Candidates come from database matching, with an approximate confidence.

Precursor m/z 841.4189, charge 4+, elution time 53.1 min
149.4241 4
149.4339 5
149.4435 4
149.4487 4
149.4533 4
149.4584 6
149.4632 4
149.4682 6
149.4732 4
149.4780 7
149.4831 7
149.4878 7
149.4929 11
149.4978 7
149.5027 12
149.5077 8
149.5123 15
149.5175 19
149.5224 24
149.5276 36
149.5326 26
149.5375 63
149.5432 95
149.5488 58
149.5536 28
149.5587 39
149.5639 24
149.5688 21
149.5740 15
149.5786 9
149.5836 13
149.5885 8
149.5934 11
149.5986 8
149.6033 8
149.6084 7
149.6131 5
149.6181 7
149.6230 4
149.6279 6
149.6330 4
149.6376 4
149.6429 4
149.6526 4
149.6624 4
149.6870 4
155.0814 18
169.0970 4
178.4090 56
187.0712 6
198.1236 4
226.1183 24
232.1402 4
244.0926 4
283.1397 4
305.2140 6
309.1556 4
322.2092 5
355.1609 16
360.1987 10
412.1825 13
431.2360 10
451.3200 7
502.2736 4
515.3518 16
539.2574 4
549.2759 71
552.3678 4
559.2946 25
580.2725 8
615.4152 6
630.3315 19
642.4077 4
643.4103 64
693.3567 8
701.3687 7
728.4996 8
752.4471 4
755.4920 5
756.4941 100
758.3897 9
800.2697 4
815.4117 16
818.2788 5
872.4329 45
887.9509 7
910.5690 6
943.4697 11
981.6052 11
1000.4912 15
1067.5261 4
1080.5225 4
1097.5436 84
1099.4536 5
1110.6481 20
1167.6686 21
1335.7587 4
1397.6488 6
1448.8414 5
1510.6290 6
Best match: [TMTpro]-PLQLPGAEGPAISDGEEGGGEPGAGGGAAGAAGAGR, probability 99%
PTMs: a TMTpro tag on the N-terminus | Monoisotopic mass: 3361.6459 Da | Precursor mass error: +0.2 ppm | Taxon: Homo sapiens | Measured neutral mass: 3361.646 Da | Order taken from the database: P1-L2, P5-G6, P10-A11, S13-E17, G18-E21, G33-A34, G35-R36
Peak labels: int. PGA at 226.1183, y2 at 232.1402, int. EGG at 244.0926, int. PGAG at 283.1397, intact tag at 305.2140, int. PGAE at 355.1609, y4 at 360.1987, int. PGAEG at 412.1825, y5 at 431.2360, y6 at 502.2736, b2 at 515.3518, y15^2 at 549.2759, y7 at 559.2946, a3 at 615.4152, y8 at 630.3315, b3 at 643.4103, y9 at 701.3687, a4 at 728.4996, b4 at 756.4941, y10 at 758.3897, y11 at 815.4117, y12 at 872.4329, b6 at 910.5690, y13 at 943.4697, b7 at 981.6052, y14 at 1000.4912, y15-NH3 at 1080.5225, y15 at 1097.5436, b8 at 1110.6481, b9 at 1167.6686, b11 at 1335.7587, y19 at 1397.6488, b12 at 1448.8414

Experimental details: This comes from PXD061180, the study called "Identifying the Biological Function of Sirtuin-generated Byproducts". Sampled organism(s): Homo sapiens. Experimental condition: strain: HCT116; material: cell lysate; extract: soluble fraction after 48-58 °C heat gradient; multiplexed treatments: water control, O-acetyl-ADP-ribose, ADP-ribose, nicotinamide, NAD, AMP (1 mM each). Peptides were produced with trypsin as the protease. Spectra were acquired by HCD fragmentation; the instrument was Orbitrap Fusion Lumos.